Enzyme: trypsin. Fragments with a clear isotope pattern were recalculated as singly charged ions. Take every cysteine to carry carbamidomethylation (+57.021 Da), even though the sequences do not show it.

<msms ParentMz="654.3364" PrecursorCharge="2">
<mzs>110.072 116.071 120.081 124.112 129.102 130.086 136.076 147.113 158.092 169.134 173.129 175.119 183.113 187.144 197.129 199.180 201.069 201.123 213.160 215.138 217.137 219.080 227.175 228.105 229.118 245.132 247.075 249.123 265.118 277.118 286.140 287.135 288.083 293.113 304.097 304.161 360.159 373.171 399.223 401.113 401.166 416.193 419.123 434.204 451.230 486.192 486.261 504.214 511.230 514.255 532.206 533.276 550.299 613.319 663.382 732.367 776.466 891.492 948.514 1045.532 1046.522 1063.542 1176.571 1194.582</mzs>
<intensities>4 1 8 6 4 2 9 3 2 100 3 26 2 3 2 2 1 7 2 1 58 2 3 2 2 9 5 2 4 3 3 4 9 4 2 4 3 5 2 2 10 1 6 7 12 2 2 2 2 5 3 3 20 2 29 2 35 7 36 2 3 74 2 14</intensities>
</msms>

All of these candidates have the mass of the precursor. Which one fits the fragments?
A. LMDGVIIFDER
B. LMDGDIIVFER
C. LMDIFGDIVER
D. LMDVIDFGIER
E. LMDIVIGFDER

B fits best.

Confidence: very strong
Peaks accounted for: immonium F 120.081; y1-NH3+ 158.092; y1+ 175.119; int(II-CO) 199.180; int(DI-CO) 201.123; int(IV) 213.160; a2+ 217.137; int(MD-CO) 219.080; int(II) 227.175; int(DI) 229.118; b2+ 245.132; int(MD) 247.075; int(FE-CO) 249.123; int(FE) 277.118; int(GDI) 286.140; y2-NH3+ 287.135; int(DGD) 288.083; int(MDG) 304.097; y2+ 304.161; b3+ 360.159; int(GDII) 399.223; int(DGDI) 401.166; int(MDGD) 419.123; y3-NH3+ 434.204; y3+ 451.230; a5+ 504.214; b5+ 532.206; y4-NH3+ 533.276; y4+ 550.299; y5+ 663.382; y6+ 776.466; y7+ 891.492; y8+ 948.514; y9-H2O+ 1045.532; y9-NH3+ 1046.522; y9+ 1063.542; y10-H2O+ 1176.571; y10+ 1194.582